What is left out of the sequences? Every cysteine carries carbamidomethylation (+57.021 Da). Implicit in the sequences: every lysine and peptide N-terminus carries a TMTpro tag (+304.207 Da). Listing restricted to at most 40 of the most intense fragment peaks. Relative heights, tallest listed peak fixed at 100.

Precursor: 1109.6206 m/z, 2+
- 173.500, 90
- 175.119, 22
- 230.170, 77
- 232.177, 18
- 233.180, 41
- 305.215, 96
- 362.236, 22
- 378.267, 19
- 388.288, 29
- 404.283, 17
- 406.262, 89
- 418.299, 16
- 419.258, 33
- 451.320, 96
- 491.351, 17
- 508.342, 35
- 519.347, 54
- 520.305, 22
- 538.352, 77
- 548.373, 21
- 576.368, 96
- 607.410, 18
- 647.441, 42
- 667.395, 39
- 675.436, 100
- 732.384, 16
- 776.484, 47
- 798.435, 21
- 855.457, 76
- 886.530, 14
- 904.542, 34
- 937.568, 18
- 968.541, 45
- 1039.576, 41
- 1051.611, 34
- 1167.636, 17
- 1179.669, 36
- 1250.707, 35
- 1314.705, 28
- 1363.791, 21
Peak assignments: 305.215 tag ion | 378.267 a(1) | 406.262 b(1) | 451.320 y(1) | 491.351 a(2) | 519.347 b(2) | 538.352 y(2) | 548.373 a(3) | 576.368 b(3) | 647.441 a(4) | 667.395 y(3) | 675.436 b(4) | 776.484 b(5) | 798.435 y(4) | 855.457 y(5) | 886.530 b(6)-H2O | 904.542 b(6) | 968.541 y(6) | 1039.576 y(7) | 1051.611 b(7) | 1167.636 y(8) | 1179.669 b(8) | 1250.707 b(9) | 1314.705 y(9) | 1363.791 b(10)
Best hit: TLGVTQFQALGMESK
Posterior probability: 0.99
Molecular formula: C86[13C]14H166N20[15N]4O29S
Share of listed intensity explained: 72%
Bond coverage: 14 of 14
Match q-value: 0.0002
From protein: Polyprenal reductase (Srd5a3, Q5RJM1)
Measured neutral mass: 2217.227 Da

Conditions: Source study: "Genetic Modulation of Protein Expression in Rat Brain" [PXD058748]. Taxonomy: Rattus norvegicus. Sample conditions: material: whole brain. Cleaved with trypsin. Instrument: Orbitrap Fusion; fragmentation: HCD.